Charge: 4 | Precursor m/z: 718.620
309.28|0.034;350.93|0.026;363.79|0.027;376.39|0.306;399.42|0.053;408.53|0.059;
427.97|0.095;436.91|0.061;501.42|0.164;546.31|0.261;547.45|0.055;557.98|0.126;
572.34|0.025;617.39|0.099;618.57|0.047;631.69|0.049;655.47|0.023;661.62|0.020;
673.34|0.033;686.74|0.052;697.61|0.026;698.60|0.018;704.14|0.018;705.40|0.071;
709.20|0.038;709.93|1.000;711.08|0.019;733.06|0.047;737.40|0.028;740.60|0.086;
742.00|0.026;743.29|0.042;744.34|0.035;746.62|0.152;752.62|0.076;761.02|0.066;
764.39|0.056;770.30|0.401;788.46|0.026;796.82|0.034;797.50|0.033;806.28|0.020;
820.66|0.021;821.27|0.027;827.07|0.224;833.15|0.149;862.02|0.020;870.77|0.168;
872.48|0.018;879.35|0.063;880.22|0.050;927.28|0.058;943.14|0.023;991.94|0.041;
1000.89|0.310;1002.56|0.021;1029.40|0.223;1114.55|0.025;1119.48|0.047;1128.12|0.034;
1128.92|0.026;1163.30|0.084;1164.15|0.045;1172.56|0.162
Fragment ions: 376.39 [y1 +K[+229.1629]], 546.31 [y2 +K[+42.0106]], 617.39 [y3 +A], 742.00 [y11^2+], 879.35 [y13^2+ +FQ], 709.93 [y16^3+ +QEI], 572.34 [b3 +[+229.1629]-DQV], 673.34 [b4 +T], 501.42 [b7^2+ +AQE], 1114.55 [b8 +I], 557.98 [b8^2+], 943.14 [b14^2+], 1029.40 [b16^2+ +DG], 1128.12 [b18^2+ +PT], 1163.30 [b19^2+ +A], 833.15 [b20^3+ +K[+42.0106]], 870.77 [y13-18^2+ or y13-17^2+], 1000.89 [y15^2+ or b15^2+], 547.45 [y2 13C], 618.57 [y3 13C]
Plausible peptides: {"[+229.1629]-DQVTAQEIFQDNHEDGPTAK[+42.0106]K[+229.1629]": 0.99}
Chemical formula: C118[13C]8H197N31[15N]2O43 | Matched intensity: 56% | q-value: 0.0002

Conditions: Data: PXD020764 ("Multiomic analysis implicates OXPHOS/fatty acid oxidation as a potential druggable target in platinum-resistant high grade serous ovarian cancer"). Sample organism: Homo sapiens. Conditions of this sample: material: cells; health: high grade serous ovarian cancer; extract: acetyl-lysine peptide enrichment (acetylome); multiplexed conditions: cell line pairs (platinum-sensitive and resistant), carboplatin 8 h, 24 h or vehicle, plus bridge channel. Proteolytic enzyme: trypsin. Instrument = Orbitrap Fusion; fragmentation = CID. The fragment scans are low resolution (about ±0.5 m/z).